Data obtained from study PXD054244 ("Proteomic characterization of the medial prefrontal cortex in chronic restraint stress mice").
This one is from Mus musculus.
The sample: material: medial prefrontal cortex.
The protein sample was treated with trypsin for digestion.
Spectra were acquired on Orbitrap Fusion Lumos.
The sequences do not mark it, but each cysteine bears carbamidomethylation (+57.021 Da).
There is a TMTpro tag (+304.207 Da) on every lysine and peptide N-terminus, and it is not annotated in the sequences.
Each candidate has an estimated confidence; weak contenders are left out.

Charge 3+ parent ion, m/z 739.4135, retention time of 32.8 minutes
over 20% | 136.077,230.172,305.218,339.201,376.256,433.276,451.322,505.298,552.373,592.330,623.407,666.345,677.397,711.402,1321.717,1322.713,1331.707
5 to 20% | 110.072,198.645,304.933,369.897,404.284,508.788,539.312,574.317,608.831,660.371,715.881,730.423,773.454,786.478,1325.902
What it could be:
1) RTDIPEAEDVYATK	99%
Error: +9.2 ppm
Cleavages seen: 8 of 13
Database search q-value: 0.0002
Taxon: Mus musculus
Precursor neutral mass: 2215.219 Da
Identified fragments: immonium Y 136.077, intact tag 305.218, b3(2+) 339.201, y1 451.322, b6(2+) 508.788, y2 552.373, b8(2+) 608.831, y3 623.407, b3-NH3 660.371, b9(2+) 666.345, b3 677.397, b10(2+) 715.881, b4-NH3 773.454, y4 786.478